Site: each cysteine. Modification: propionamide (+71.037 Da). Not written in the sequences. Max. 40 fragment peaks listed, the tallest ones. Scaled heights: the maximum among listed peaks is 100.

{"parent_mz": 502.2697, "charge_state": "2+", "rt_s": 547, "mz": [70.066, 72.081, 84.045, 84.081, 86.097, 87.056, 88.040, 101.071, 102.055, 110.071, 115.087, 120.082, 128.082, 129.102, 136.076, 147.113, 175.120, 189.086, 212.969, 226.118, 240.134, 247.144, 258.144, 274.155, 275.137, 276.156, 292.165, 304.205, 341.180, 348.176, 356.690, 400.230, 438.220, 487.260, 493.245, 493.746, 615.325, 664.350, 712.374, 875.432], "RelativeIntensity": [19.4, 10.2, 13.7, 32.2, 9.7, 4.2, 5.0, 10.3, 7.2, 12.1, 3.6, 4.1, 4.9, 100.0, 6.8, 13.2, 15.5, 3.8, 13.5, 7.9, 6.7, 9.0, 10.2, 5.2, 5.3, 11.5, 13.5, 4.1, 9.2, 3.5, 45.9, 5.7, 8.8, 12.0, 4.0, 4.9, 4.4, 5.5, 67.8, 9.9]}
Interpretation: KYPQSPGAR
Match confidence: 0.99
Runners-up: n/a
Modifications: none; Elemental formula: C44H70N14O13; Theoretical neutral mass: 1002.5247 Da; Matched intensity: 53%; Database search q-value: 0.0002; Protein match: Aspartyl/asparaginyl beta-hydroxylase (ASPH, Q28056); Protein positions: 366-374
Peak labels: 70.066 immonium P, 84.045 immonium Q-17, 84.081 immonium K-17, 101.071 immonium Q, 136.076 immonium Y, 175.120 y1, 226.118 int. PQ, 274.155 b2-18, 275.137 b2-17, 292.165 b2, 348.176 y7-17^2, 356.690 y7^2, 400.230 y4, 438.220 y8^2, 487.260 y5, 615.325 y6, 712.374 y7, 875.432 y8

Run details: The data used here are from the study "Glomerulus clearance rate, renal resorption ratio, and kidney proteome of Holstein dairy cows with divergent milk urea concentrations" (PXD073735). Sample organism: Bos taurus. Recorded for this sample: strain: German Holstein; material: kidney cortex and medulla; medium: total mixed ration, 15% crude protein. Enzyme used for proteolysis: trypsin. Spectra were acquired on Q Exactive HF.